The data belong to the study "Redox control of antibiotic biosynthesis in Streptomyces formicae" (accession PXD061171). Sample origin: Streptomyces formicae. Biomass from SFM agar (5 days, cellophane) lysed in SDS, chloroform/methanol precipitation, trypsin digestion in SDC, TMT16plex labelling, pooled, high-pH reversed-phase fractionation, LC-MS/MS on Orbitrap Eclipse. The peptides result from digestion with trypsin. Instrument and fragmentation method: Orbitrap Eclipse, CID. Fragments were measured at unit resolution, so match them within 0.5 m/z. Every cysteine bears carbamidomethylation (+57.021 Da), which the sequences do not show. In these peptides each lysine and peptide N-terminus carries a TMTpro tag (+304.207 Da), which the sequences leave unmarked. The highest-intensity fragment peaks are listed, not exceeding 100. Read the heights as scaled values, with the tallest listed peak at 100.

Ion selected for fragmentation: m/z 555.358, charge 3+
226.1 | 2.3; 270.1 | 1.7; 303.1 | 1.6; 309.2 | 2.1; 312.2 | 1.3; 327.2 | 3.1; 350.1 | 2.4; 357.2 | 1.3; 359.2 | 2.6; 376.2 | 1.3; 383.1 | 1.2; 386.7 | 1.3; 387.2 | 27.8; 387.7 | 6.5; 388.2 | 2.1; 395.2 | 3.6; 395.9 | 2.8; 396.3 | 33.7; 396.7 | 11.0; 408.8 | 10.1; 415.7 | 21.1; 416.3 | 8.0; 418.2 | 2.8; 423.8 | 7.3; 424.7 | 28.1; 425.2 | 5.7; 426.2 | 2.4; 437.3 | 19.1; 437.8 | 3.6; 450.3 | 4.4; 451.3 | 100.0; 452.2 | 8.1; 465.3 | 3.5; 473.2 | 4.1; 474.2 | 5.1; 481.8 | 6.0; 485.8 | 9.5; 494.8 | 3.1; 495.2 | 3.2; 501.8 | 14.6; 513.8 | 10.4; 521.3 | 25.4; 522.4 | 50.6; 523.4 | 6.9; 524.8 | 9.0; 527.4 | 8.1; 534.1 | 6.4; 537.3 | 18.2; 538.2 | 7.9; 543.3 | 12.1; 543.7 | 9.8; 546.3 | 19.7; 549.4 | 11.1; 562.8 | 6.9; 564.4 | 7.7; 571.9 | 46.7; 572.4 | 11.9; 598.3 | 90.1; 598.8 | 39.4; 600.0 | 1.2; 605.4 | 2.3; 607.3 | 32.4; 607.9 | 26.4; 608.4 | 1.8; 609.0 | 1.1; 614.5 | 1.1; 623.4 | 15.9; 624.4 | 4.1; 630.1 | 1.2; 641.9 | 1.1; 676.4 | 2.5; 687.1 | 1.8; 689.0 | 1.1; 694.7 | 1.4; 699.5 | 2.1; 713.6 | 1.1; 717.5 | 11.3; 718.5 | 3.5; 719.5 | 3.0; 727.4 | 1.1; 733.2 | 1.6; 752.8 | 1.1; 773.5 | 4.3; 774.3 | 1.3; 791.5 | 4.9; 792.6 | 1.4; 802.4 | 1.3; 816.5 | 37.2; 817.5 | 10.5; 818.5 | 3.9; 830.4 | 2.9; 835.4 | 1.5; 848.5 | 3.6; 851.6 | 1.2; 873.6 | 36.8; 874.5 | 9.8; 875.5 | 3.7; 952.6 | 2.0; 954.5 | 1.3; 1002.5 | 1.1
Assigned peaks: y_5-H2O++ = 387.2; y_5++ = 396.3; b_5++ = 408.8; y_6-H2O++ = 415.7; b_1+ = 418.2; y_6++ = 424.7; b_6++ = 437.3; y_1+ = 451.3; y_1+ isotope = 452.2; b_7++ = 485.8; b_8++ = 521.3; y_2+ = 522.4; y_2+ isotope = 523.4; precursor-H2O+++ = 549.4; b_9++ = 571.9; b_10-H2O++ = 598.3; y_3-H2O+ = 605.4; b_10++ = 607.3; y_3+ = 623.4; y_3+ isotope = 624.4; y_4-H2O+ = 676.4; b_4-H2O+ = 699.5; b_4+ = 717.5; b_4+ isotope = 718.5; y_5-H2O+ = 773.5; y_5-H2O+ isotope = 774.3; y_5+ = 791.5; y_5+ isotope = 792.6; b_5+ = 816.5; b_5+ isotope = 817.5; y_6+ = 848.5; b_6+ = 873.6; b_6+ isotope = 874.5
Best candidate: LVSLVGPATAK
Probability correct: 0.99
Mods: only the fixed ones
Cleavages seen: 8 of 10
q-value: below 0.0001
Taxon: Streptomyces formicae
Observed mass: 1663.052 Da
Stretches of unproven order: V2-L4